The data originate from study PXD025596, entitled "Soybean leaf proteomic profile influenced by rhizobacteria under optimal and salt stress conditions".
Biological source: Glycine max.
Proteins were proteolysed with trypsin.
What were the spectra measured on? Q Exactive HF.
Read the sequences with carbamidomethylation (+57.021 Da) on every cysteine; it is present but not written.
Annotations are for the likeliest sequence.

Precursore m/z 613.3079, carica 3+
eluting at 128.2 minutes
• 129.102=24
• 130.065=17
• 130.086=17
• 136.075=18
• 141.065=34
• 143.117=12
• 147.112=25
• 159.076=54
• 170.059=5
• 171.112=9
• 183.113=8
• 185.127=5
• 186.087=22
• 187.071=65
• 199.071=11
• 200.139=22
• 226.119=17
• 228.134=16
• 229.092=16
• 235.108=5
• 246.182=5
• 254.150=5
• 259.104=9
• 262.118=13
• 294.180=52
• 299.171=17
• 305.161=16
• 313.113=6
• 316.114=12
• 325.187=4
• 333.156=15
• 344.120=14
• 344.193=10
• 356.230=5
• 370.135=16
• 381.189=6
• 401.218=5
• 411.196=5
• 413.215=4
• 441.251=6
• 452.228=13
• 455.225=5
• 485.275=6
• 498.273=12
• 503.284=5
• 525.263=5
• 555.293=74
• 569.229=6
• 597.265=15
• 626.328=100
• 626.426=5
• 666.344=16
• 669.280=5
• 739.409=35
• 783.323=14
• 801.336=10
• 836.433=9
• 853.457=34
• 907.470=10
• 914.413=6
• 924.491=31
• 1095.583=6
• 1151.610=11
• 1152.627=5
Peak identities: 147.112 y(1) +K | 294.180 y(2) +F | 441.251 y(3) +F | 498.273 y(4) +G | 555.293 y(5) +G | 626.328 y(6) +A | 739.409 y(7) +L | 853.457 y(8) +N | 924.491 y(9) +A | 1151.610 y(12) +GGL | 187.071 b(2) +GE | 316.114 b(3) +E | 801.336 b(10) | 914.413 b(11) +L | 129.102 y(1)-H2O | 130.086 y(1)-NH3 | 836.433 y(8)-NH3 | 907.470 y(9)-NH3 | 669.280 b(8)-H2O | 783.323 b(10)-H2O | 159.076 a(2) | 143.117 int. GL-CO | 171.112 int. GL | 185.127 int. LA | 186.087 int. AN | 200.139 int. NL-CO | 228.134 int. NL | 259.104 int. SGGG | 262.118 int. GGF | 299.171 int. LAN | 333.156 int. AGGF
Proposed peptide: GEESGGGLGGLANLAGGFFK (0.99)
Chemical formula: C81H124N22O27
Bond coverage: 13 of 19
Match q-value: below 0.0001
Species: Glycine max
Precursor neutral mass: 1836.902 Da